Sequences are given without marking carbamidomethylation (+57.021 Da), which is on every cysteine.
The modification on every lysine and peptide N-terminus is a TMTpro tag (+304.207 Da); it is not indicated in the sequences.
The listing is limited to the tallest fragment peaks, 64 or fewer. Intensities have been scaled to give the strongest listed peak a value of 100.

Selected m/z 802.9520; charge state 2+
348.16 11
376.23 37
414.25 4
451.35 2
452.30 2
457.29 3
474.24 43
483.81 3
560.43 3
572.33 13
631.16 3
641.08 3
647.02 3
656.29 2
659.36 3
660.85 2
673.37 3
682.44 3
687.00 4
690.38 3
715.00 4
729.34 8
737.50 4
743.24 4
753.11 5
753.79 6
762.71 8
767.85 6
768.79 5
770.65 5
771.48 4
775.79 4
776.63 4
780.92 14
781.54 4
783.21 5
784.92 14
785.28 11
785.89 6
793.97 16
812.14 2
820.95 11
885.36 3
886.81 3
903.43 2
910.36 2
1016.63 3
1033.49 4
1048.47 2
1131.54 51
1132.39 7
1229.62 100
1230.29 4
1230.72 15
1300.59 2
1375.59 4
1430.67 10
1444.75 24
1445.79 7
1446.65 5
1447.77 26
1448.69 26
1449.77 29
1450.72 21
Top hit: APVTETLDWLR (confident)
Molecular formula: C67[13C]7H118N16[15N]2O21
Theoretical neutral mass: 1603.8894 Da
Precursor error: -0.0 ppm
Intensity explained: 47%
Backbone bonds with an ion: 7 of 10
Source protein: Transcriptional regulator, TetR family (KY5_0851, A0A291Q2B6)
Taxon: Streptomyces formicae
Precursor neutral mass: 1603.889 Da
Order taken from the database: P2-V3, E5-T6, W9-L10
Peak assignments: 474.24 (y3), 1033.49 (y8), 1229.62 (y10), 376.23 (b1), 572.33 (b3), 673.37 (b4), 903.43 (b6), 1016.63 (b7), 1131.54 (b8), 1430.67 (b10), 457.29 (y3-NH3), 885.36 (b6-H2O), 348.16 (a1), 793.97 (p-H2O++), 1132.39 (b8 iso1)

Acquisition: Sample: Streptomyces formicae. Recorded for this sample: material: whole-cell biomass; medium: SFM agar; time: 5 days growth. The peptides result from digestion with trypsin. Data were collected with CID fragmentation on Orbitrap Eclipse. Fragment masses are of low resolution, good to about 0.5 m/z.